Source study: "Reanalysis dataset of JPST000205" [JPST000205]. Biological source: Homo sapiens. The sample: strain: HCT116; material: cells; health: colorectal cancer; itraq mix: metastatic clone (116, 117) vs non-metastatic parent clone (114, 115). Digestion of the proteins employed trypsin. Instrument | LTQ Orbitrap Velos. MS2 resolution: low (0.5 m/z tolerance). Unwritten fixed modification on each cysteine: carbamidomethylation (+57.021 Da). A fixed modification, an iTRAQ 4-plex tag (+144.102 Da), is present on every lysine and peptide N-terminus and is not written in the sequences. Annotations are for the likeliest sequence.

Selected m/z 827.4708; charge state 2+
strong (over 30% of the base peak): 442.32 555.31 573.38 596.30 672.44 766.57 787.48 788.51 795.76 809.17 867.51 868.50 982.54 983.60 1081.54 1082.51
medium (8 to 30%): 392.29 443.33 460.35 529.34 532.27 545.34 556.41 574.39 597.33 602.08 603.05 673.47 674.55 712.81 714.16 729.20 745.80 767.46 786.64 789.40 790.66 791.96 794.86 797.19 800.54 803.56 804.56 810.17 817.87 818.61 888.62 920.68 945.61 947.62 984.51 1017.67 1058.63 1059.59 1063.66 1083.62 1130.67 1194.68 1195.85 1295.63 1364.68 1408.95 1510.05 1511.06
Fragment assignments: y2 = 392.29, y4 = 596.30, y6 = 766.57, y7 = 867.51, y8 = 982.54, y9 = 1081.54, y10 = 1194.68, y11 = 1295.63, b3 = 460.35, b4 = 573.38, b5 = 672.44, b6 = 787.48, b7 = 888.62, b8 = 945.61, b9 = 1058.63, b3-H2O = 442.32, b4-H2O = 555.31, a4 = 545.34, parent-H2O^2+ = 818.61, b3-H2O 13C = 443.33, b4-H2O 13C = 556.41, b4 13C = 574.39, y4 13C = 597.33, b5 13C = 673.47, y6 13C = 767.46, b6 13C = 788.51, y7 13C = 868.50, y8 13C = 983.60, b9 13C = 1059.59, y9 13C = 1082.51, y10 13C = 1195.85
Interpretation: TLTIVDTGIGM[Oxidation]TK
Est. probability: 50%
Next best: TLTLVDTGIGM[Oxidation]TK - 50%